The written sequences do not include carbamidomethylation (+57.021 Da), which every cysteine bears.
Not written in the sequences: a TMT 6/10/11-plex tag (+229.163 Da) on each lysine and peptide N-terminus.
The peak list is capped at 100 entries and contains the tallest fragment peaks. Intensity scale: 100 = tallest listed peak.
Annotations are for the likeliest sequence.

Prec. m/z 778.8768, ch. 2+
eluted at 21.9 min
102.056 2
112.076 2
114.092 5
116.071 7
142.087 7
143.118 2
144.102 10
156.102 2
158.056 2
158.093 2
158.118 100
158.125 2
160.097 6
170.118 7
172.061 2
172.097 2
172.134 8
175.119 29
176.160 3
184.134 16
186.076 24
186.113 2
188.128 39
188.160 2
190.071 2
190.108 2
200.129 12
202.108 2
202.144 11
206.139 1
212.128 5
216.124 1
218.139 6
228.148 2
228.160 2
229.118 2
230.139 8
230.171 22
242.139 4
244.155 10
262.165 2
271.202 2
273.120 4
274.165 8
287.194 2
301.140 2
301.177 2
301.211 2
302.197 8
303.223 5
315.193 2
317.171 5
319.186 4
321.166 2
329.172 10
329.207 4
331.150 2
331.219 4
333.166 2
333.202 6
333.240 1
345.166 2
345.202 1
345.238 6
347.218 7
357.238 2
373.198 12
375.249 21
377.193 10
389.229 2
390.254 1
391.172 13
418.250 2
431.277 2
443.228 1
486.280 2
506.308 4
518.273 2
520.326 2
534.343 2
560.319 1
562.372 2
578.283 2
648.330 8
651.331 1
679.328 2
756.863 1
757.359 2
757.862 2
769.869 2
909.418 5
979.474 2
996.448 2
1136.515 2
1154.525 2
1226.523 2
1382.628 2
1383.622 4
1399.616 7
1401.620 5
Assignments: 175.119 [y1+]; 648.330 [y6+]; 979.474 [y9+]; 1226.523 [y11+]; 331.219 [b1+]; 418.250 [b2+]; 578.283 [b3+]; 679.328 [b4+]; 909.418 [b6+]; 996.448 [b7+]; 1154.525 [b9+]; 1382.628 [b11+]; 158.093 [y1-NH3+]; 273.120 [y2-NH3+]; 443.228 [y4-NH3+]; 1136.515 [b9-H2O+]; 303.223 [a1+]; 390.254 [a2+]; 651.331 [a4+]; 769.869 [parent-H2O++]; 102.056 [immonium E]; 230.171 [cleaved tag]
Proposed peptides: {"TSCTTESTGLDR": 0.90}
PTMs: only the fixed ones
Calculated monoisotopic mass: 1555.7351 Da
Intensity explained: 17%
Cleavages seen: 8 of 11
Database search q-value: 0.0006
Protein match: Reticulon-3 (Rtn3, Q9ES97)
Location: 342-353
Species: Mus musculus
Measured neutral mass: 1555.739 Da
Order taken from the database: T5-E6, T8-G9, L10-D11

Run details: Sample species: Mus musculus. Enzymatic digestion was performed using trypsin. The measurements used Q Exactive as the mass spectrometer and HCD for fragmentation.